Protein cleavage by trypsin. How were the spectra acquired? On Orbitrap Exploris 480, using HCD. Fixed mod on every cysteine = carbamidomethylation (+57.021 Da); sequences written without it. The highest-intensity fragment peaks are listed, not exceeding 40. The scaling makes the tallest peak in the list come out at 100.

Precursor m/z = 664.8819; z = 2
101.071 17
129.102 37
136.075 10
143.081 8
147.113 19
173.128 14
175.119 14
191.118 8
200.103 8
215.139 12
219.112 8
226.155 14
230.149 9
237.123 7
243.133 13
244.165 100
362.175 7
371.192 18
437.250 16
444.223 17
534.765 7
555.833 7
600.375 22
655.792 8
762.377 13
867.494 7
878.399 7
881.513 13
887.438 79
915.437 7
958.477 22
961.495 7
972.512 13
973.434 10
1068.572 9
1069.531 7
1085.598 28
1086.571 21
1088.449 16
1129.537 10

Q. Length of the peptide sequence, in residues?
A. 12 residues in total.

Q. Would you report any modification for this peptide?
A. No, none to report.

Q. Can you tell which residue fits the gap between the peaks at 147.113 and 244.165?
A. Measured gap 97.052 versus residue mass 97.053: a match to proline (P).

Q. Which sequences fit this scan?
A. AFTKNEAPLIPK, probability 99%

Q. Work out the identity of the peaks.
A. {"y_1 +K": 147.113, "y_2 +P": 244.165, "y_8": 881.513, "y_10 2+ +TK": 555.833, "b_2 +AF": 219.112, "b_7": 762.377, "b_9 +PL": 972.512, "b_10 +I": 1085.598, "y_1-H2O": 129.102, "y_2-H2O": 226.155, "b_10-NH3": 1068.572, "a_2": 191.118}

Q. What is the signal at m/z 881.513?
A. Ion y_8 is the peak at m/z 881.513: the last 8 residues (NEAPLIPK), charge 1+.

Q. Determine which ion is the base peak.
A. Peak m/z 244.165 -> y_2: the last 2 residues (PK), charge 1+.